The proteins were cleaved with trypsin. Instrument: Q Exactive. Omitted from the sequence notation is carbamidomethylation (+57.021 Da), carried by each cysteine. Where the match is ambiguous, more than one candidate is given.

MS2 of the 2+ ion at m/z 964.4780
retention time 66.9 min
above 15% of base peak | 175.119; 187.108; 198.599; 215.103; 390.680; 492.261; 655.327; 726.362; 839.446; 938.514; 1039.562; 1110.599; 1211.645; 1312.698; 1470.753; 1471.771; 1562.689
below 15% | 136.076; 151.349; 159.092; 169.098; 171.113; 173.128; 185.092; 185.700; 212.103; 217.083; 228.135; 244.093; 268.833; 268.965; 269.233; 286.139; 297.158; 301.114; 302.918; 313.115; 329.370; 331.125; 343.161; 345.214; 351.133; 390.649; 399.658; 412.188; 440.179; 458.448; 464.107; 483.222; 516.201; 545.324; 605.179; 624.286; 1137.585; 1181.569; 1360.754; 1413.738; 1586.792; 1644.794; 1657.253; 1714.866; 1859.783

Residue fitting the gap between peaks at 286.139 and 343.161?
The residue matching the gap of 57.022 is glycine (G), residue mass 57.021.

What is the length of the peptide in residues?
A total of 19 residues.

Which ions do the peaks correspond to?
Y immonium: 136.076
int. VA: 171.113
y1: 175.119
a2: 187.108
b2: 215.103
int. VAG: 228.135
int. AGD: 244.093
b3: 286.139
int. AGDG: 301.114
int. GDGT: 331.125
b4: 343.161
b5-H2O: 440.179
y4: 492.261
y5: 655.327
y6: 726.362
y7: 839.446
y8: 938.514
y9: 1039.562
y10: 1110.599
y11: 1211.645
y12: 1312.698
y13: 1413.738
y14: 1470.753

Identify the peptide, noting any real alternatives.
DVAGDGTTTATVLAYSMVR
Estimated probability: 99%